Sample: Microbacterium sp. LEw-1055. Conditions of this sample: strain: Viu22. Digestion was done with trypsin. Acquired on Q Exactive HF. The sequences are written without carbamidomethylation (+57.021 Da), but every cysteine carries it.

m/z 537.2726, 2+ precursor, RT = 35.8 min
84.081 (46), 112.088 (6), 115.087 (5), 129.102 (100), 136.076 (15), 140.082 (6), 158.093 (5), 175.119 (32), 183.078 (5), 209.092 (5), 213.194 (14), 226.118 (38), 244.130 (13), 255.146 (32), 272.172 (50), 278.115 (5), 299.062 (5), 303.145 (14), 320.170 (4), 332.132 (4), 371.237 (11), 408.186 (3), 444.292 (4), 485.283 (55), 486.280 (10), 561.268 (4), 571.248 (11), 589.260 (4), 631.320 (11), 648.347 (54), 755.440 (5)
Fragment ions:
- y1, 175.119
- y2, 272.172
- y3, 371.237
- y4, 485.283
- y5, 648.347
- b2, 183.078
- b5, 589.260
- y1-NH3, 158.093
- y2-NH3, 255.146
- y5-NH3, 631.320
- b4-H2O, 408.186
- b5-H2O, 571.248
- a5, 561.268
- DK internal, 244.130
- YN internal, 278.115
- Imm-K-NH3, 84.081
- Imm-R-NH3, 112.088
- Imm-Y, 136.076
Best match: [Gln->pyro-Glu]-QADKYNVPR
Probability: 0.99
Theoretical neutral mass: 1072.5302 Da
Precursor mass error: +0.5 ppm
Bonds covered: 6 of 8
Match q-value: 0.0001
Measured neutral mass: 1072.531 Da